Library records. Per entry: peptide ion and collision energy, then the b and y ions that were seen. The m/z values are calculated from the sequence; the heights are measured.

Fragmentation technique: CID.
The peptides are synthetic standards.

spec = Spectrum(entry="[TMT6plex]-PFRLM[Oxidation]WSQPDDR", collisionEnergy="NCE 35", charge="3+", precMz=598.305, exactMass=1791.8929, m_z=[175.1190,290.1459,474.2914,502.2256,538.7993,582.3153,646.3446,660.3117,717.3162,752.3845,809.8979], intensity=[4,34,5,2,2,2,7,20,2,100,20], assignment=["y1","y2","b2","y4","b6++","b7++","b8++","y10++","y6","b10++","b11++"])

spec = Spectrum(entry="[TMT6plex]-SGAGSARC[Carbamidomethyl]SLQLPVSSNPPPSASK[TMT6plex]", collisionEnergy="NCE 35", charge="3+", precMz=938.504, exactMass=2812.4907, m_z=[317.2022,359.7185,376.2757,408.2448,408.7299,445.2608,456.7712,463.3078,513.7927,534.3448,589.3143,600.8247,621.3769,650.3589,652.8326,660.3514,698.8853,709.3746,718.4297,755.4274,757.9010,807.4352,815.4824,816.4525,850.9512,875.9987,894.4672,912.5352,919.5147,951.4886,976.4832,1000.0151,1026.5781,1048.5414,1077.5806,1097.0679,1113.6101,1140.5839,1156.6151,1176.5992,1185.1259,1200.6422,1219.6184,1220.6444,1249.1552,1304.6578,1396.7633,1417.7419,1613.8630,1700.8951,1787.9271,1901.9701], intensity=[2,2,3,7,4,2,23,5,2,4,1,2,5,2,22,2,5,37,17,2,6,19,34,9,12,2,20,72,10,100,1,24,4,3,1,3,5,4,1,5,3,8,3,2,7,7,11,18,2,1,3,13], assignment=["b1","y5++","y1","y6++","b7++","b3","y7++","y2","y8++","y3","b5","y10++","y4","y11++","b11++","b6","y12++","b12++","y5","y13++","b13++","b14++","y6","b7","b15++","y15++","b16++","y7","y16++","b17++","b8","b18++","y8","b19++","y18++","b20++","y9","b21++","y20++","b10","y21++","y10","b23++","y22++","y23++","b11","y12","b12","b14","b15","b16","b17"])

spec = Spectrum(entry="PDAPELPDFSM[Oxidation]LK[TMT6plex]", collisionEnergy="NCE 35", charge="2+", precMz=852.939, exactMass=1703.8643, m_z=[284.1241,376.2757,381.1768,489.3598,493.2649,510.2195,541.7913,598.3334,623.3035,636.3952,662.8546,711.3810,720.3563,723.4272,746.8996,804.4130,835.3832,870.4957,982.4517,985.5226,1069.4836,1082.5753,1195.6594,1324.7020,1329.6031,1421.7548], intensity=[3,13,1,5,2,8,7,5,33,5,1,63,2,9,34,7,17,10,3,2,2,100,11,2,5,5], assignment=["b3","y1","b4","y2","y6++","b5","y7++","y8++","b6","y3","y9++","y10++","b7","y4","y11++","y12++","b8","y5","b9","y6","b10","y7","y8","y9","b12","y10"])

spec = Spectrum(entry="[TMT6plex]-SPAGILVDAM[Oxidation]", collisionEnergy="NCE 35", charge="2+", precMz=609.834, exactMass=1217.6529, m_z=[237.0903,317.2022,352.1173,451.1857,485.2921,542.3136,564.2698,655.3976,677.3538,734.3753,768.4817,867.5501,902.4652,982.5771,1053.6141], intensity=[11,5,43,20,5,3,46,63,1,4,35,100,6,24,47], assignment=["y2","b1","y3","y4","b3","b4","y5","b5","y6","y7","b6","b7","y9","b8","b9"])

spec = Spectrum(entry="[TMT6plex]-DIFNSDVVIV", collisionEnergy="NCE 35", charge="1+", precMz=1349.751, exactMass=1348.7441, m_z=[458.2812,605.3496,719.3926,806.4246,921.4515,1020.5200,1119.5884,1232.6724], intensity=[2,5,6,5,60,61,100,93], assignment=["b2","b3","b4","b5","b6","b7","b8","b9"])

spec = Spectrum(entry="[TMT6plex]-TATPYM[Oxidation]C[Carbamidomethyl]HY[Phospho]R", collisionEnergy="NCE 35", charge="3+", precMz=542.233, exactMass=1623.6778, m_z=[175.1190,209.5779,278.1074,331.2179,358.1227,402.2550,418.1486,431.6404,503.3027,513.1721,555.2075,561.6985,600.3555,604.2755,612.2223,647.7408,715.2382,725.7903,763.4188,862.2736,910.4542,1025.3369,1070.4849,1122.3896], intensity=[24,1,16,8,23,13,33,22,100,34,30,31,2,9,8,4,28,19,43,12,11,2,3,1], assignment=["y1","y2++","y3++","b1","y4++","b2","y2","y5++","b3","y6++","y3","y7++","b4","b8++","y8++","y9++","y4","b9++","b5","y5","b6","y6","b7","y7"])

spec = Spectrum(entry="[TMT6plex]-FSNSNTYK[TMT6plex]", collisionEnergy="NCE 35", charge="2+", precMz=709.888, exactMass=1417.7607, m_z=[376.2757,377.2386,377.7185,421.2345,464.2707,478.2560,521.7720,539.3391,578.3136,640.3867,665.3456,754.4297,779.3885,841.4617,880.4362,955.5046,1042.5366,1043.4995], intensity=[85,64,11,3,37,2,10,45,56,49,78,32,42,54,41,33,100,72], assignment=["y1","b1","y4++","y5++","b2","y6++","y7++","y2","b3","y3","b4","y4","b5","y5","b6","y6","y7","b7"])

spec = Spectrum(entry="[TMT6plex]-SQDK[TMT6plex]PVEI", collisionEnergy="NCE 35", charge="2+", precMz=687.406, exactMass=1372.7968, m_z=[317.2022,445.2608,457.2657,459.2765,507.8029,557.3370,560.2878,621.8583,814.5236,917.5457,929.5505,1057.6091], intensity=[3,5,2,22,5,32,100,88,81,8,4,4], assignment=["b1","b2","y4","b4++","b5++","b6++","b3","b7++","y5","b4","y6","y7"])

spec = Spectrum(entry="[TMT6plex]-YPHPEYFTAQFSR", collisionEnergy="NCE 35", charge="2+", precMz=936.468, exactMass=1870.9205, m_z=[393.2336,490.2863,508.7556,537.2780,582.2898,608.3151,623.2986,627.3452,668.3322,691.8280,709.3628,732.3615,740.3544,805.8957,849.4117,853.4406,856.4312,1016.5039,1019.4945,1148.5371,1163.5723,1245.5898,1335.6571,1382.6488,1463.7157,1479.7015,1697.8162], intensity=[40,3,2,2,3,3,5,25,3,3,4,8,10,2,2,9,7,3,15,3,3,92,2,7,4,100,2], assignment=["b1","b2","b6++","y4","b7++","y5","y10++","b3","b9++","y11++","y6","b10++","y12++","b11++","b12++","b5","y7","b6","y8","y9","b7","y10","b9","y11","b10","y12","b12"])

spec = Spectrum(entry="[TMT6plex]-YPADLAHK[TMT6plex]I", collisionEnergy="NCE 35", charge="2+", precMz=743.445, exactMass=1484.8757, m_z=[393.2336,463.2870,489.3598,490.2863,499.2689,547.3320,561.3234,626.4187,676.3503,677.8978,697.4558,789.4344,810.5399,860.4716,925.5668,996.6039,997.5305,1093.6567], intensity=[39,1,13,5,1,17,5,33,57,100,13,9,49,11,6,3,7,81], assignment=["b1","y6++","y2","b2","b7++","y8++","b3","y3","b4","b8++","y4","b5","y5","b6","y6","y7","b7","y8"])

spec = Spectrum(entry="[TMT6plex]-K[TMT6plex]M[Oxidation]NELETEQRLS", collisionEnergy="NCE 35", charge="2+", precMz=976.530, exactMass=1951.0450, m_z=[503.2936,733.3839,867.4664,924.0085,1219.6757,1449.7660], intensity=[100,100,100,100,50,50], assignment=["y4","y6","b10++","b11++","b6","b8"])